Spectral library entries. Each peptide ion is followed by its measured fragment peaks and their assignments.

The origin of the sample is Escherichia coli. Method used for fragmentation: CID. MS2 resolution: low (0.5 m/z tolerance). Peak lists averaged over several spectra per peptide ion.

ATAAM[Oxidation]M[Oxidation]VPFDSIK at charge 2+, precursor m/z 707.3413
1. 347.30; 36 (y3)
2. 360.20; 45
3. 361.00; 11
4. 429.30; 23
5. 444.40; 12 (y4-H2O or b5-H2O)
6. 447.30; 24
7. 462.30; 34 (y4 or b5)
8. 465.00; 12
9. 472.20; 15
10. 474.30; 12
11. 484.30; 15
12. 508.30; 15
13. 532.30; 24
14. 536.10; 24
15. 542.30; 20
16. 548.10; 15
17. 550.50; 50 (y9(2+))
18. 560.30; 16
19. 561.50; 11
20. 578.20; 11
21. 580.50; 13
22. 586.00; 62 (y10(2+))
23. 589.30; 18
24. 591.30; 21 (b6-H2O)
25. 600.40; 11
26. 609.40; 35 (y5)
27. 614.70; 11
28. 619.30; 23
29. 621.30; 100 (y11(2+))
30. 622.00; 23
31. 626.30; 71
32. 627.20; 20
33. 643.40; 22
34. 644.20; 70
35. 645.20; 27
36. 646.30; 11
37. 647.40; 11
38. 662.10; 20
39. 663.20; 13
40. 664.60; 18
41. 666.20; 69
42. 667.00; 32
43. 667.70; 25
44. 671.70; 27
45. 672.10; 14 (y12(2+))
46. 675.50; 89
47. 676.90; 32
48. 680.10; 13
49. 681.40; 12
50. 805.50; 78 (y7)
51. 806.30; 28
52. 952.50; 77 (y8)
53. 953.50; 42 (y8 M+1)
54. 954.30; 13
55. 971.40; 11
56. 1049.20; 11
57. 1067.20; 19
58. 1099.30; 49
59. 1100.30; 31
60. 1170.60; 16 (y10)
61. 1171.60; 11 (y10 M+1)
62. 1249.40; 13
63. 1267.30; 18
64. 1268.30; 14
P(correct): 95%

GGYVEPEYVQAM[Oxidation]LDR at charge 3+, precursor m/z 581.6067
1. 278.10; 3 (b3)
2. 338.40; 3
3. 349.40; 3
4. 375.30; 4
5. 377.30; 4 (b4)
6. 409.30; 10
7. 424.70; 8
8. 425.10; 5
9. 441.20; 7
10. 451.60; 7
11. 453.30; 3
12. 459.10; 6
13. 478.20; 4
14. 483.70; 3
15. 488.50; 5
16. 489.10; 4
17. 506.20; 22 (b5 or y8(2+))
18. 507.30; 6
19. 519.40; 4
20. 522.30; 14
21. 523.30; 3
22. 536.30; 3
23. 538.40; 3
24. 542.40; 3
25. 543.90; 4
26. 545.40; 3
27. 546.40; 3
28. 549.60; 4
29. 550.50; 5
30. 554.50; 6
31. 555.40; 3
32. 604.30; 3
33. 610.70; 5
34. 617.40; 5
35. 619.50; 100 (y10(2+))
36. 620.30; 15
37. 621.30; 14
38. 622.20; 9
39. 623.30; 4
40. 671.40; 3
41. 675.00; 5
42. 676.20; 3
43. 684.00; 20 (y11(2+))
44. 685.40; 21
45. 686.40; 8
46. 697.50; 4
47. 701.00; 4
48. 701.80; 4
49. 725.00; 19
50. 726.00; 7
51. 732.50; 4
52. 733.60; 14 (y12(2+))
53. 734.50; 6
54. 735.30; 8
55. 736.40; 4
56. 748.50; 3
57. 749.50; 9 (y6)
58. 756.20; 3
59. 766.50; 6
60. 814.50; 4
61. 895.50; 8 (b8)
62. 896.40; 3 (b8 M+1)
63. 901.50; 5
64. 902.60; 4
P(correct): 99%